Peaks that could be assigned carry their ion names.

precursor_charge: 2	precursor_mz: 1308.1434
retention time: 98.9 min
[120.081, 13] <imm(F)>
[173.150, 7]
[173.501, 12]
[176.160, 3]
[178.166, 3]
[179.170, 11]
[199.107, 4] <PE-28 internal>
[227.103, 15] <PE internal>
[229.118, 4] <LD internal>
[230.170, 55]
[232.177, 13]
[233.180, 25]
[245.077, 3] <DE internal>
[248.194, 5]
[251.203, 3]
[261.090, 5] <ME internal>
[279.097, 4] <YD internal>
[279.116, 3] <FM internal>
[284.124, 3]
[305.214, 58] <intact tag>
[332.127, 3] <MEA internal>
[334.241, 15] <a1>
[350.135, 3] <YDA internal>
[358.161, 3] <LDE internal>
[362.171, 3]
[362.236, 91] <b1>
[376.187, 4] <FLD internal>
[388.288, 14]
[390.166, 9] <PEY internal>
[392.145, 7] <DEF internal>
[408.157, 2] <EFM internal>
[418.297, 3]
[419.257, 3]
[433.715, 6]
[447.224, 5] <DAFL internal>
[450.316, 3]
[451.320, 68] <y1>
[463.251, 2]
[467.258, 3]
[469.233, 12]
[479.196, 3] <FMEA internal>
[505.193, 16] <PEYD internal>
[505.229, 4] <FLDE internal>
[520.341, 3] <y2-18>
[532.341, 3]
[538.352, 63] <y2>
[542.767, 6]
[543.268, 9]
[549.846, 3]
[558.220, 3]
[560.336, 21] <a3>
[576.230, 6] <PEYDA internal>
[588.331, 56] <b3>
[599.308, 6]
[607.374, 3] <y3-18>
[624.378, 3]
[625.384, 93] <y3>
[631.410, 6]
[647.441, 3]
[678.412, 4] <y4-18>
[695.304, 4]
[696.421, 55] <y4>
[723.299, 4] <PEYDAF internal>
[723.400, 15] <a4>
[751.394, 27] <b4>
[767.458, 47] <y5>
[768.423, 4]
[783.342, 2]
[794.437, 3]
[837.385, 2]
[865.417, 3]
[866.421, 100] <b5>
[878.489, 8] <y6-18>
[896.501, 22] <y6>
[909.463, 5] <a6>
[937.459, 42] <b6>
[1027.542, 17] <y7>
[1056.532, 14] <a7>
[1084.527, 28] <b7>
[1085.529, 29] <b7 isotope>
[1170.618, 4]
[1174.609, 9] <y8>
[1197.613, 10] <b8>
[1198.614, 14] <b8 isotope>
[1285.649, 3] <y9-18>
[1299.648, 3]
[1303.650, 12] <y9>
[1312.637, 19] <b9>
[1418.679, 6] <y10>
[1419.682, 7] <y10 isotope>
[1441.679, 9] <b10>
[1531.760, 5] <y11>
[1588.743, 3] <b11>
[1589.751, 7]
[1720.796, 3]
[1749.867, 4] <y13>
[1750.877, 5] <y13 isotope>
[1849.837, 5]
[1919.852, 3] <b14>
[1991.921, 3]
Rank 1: [TMTpro]-GPEYDAFLDEFMEAASSK[TMTpro] - 0.99
Intensity explained: 80%; Cleavages seen: 16 of 17; Organism: Rattus norvegicus; Neutral mass: 2614.272 Da

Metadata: The specimen is from Rattus norvegicus. Conditions of this sample: material: whole brain. Proteolysis: trypsin. Note that the data were acquired on Orbitrap Fusion with HCD fragmentation.